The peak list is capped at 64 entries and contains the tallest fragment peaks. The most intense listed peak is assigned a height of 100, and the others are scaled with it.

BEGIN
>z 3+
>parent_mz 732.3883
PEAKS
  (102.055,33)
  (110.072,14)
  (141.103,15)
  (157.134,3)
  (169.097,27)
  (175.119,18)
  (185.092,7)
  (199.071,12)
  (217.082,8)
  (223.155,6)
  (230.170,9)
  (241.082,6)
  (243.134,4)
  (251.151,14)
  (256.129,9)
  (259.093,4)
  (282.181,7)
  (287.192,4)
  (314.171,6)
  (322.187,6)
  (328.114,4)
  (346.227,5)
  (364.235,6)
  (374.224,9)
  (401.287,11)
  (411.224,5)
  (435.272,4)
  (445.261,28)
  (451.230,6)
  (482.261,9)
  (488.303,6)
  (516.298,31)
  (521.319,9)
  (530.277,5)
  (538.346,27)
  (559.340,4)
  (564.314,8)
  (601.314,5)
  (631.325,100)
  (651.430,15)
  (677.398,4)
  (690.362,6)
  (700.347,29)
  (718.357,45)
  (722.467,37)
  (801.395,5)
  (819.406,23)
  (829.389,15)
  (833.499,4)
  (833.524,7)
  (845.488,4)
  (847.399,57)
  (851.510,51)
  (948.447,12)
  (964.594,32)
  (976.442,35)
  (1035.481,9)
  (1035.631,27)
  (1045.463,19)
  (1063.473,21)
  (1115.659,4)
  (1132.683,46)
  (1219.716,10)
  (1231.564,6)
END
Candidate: [+229.1629]-GSAADSEESPAIEAIHLLR
Confidence: 0.99
Modifications: a TMT 6/10/11-plex tag on the N-terminus; Formula: C91[13C]4H156N25[15N]O33; Calculated monoisotopic mass: 2194.1433 Da; Matched intensity: 95%; Backbone bonds with an ion: 17 of 18; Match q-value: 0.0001; Measured neutral mass: 2194.143 Da; Residues whose order the peaks leave open: none
Peak identities: 631.325 -> b(5); 847.399 -> b(7); 851.510 -> y(7); 1132.683 -> y(10); 718.357 -> b(6); 722.467 -> y(6); 976.442 -> b(8); 102.055 -> E immonium; 964.594 -> y(8); 516.298 -> b(4); 700.347 -> b(6)-H2O; 445.261 -> b(3); 1035.631 -> y(9); 538.346 -> y(4); 169.097 -> int. PA; 819.406 -> a(7); 1063.473 -> b(9); 1045.463 -> b(9)-H2O; 175.119 -> y(1); 141.103 -> int. PA-CO; 651.430 -> y(5); 829.389 -> b(7)-H2O; 251.151 -> int. IH; 110.072 -> H immonium; 948.447 -> a(8); 199.071 -> int. SE-H2O; 401.287 -> y(3); 1219.716 -> y(11); 230.170 -> tag ion; 374.224 -> b(2); 1035.481 -> a(9); 256.129 -> int. SPA; 521.319 -> y(4)-NH3; 482.261 -> int. PAIEA; 217.082 -> int. SE; 282.181 -> int. PAI; 185.092 -> int. SP; 488.303 -> a(4); 314.171 -> int. AIE; 322.187 -> int. AIH; 451.230 -> int. EAIH; 223.155 -> int. IH-CO; 690.362 -> a(6); 364.235 -> int. IHL; 1231.564 -> b(11); 241.082 -> int. EE-H2O; 411.224 -> int. PAIE; 346.227 -> a(2); 833.499 -> y(7)-H2O; 435.272 -> int. AIHL; 287.192 -> b(1); 243.134 -> int. IE; 259.093 -> int. EE; 1115.659 -> y(10)-NH3

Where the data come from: The origin of the sample is Homo sapiens. Sample conditions: material: secretome (cell culture supernatant). The peptides result from digestion with trypsin. The data come from Q Exactive.